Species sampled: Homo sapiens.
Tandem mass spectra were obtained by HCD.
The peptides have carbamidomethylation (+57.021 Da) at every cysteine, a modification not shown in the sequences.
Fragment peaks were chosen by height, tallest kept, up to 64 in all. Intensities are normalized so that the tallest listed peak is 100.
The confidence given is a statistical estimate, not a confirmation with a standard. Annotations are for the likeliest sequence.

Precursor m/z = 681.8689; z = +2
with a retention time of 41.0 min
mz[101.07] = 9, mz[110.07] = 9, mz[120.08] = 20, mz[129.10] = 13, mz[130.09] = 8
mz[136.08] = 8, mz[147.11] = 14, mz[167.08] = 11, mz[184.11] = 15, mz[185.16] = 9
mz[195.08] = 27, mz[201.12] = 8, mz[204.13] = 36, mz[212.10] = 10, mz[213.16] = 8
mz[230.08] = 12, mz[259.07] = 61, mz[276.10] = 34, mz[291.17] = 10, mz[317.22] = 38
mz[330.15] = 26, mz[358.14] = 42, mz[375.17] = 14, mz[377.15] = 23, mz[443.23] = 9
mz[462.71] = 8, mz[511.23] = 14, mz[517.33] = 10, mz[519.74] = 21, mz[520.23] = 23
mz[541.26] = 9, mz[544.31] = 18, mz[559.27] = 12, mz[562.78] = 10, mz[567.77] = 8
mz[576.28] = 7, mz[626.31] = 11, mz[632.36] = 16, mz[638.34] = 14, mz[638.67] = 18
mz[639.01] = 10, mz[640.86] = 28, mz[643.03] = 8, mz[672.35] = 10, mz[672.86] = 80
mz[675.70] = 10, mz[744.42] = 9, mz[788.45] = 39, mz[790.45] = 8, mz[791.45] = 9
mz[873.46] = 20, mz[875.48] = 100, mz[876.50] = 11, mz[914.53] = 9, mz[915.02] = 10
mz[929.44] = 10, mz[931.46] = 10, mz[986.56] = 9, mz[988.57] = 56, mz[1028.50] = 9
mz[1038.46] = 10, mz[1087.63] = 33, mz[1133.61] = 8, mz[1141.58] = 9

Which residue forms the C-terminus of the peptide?
Lysine, written K.

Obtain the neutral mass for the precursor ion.
The value is 1361.723 Da, the product of (m/z − 1.00728) and 2.

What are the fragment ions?
147.11 is y1 +K, 204.13 is y2 +G, 317.22 is y3 +L, 517.33 is y5 +TV, 632.36 is y6 +D, 788.45 is y8 +GV, 875.48 is y9 +S, 988.57 is y10 +L, 1087.63 is y11 +V, 276.10 is b2 +QM[+15.9949], 375.17 is b3 +V, 129.10 is y1-H2O, 130.09 is y1-NH3, 212.10 is b2-CH4SO, 259.07 is b2-NH3, 358.14 is b3-NH3, 929.44 is b9-H2O, 1028.50 is b10-H2O, 1141.58 is b11-H2O, 101.07 is a1, 672.86 is p-H2O^2, 185.16 is internal VL-CO, 201.12 is internal LS, 213.16 is internal VL

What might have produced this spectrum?
- QM[+15.9949]VLSGVDTVLGK 99%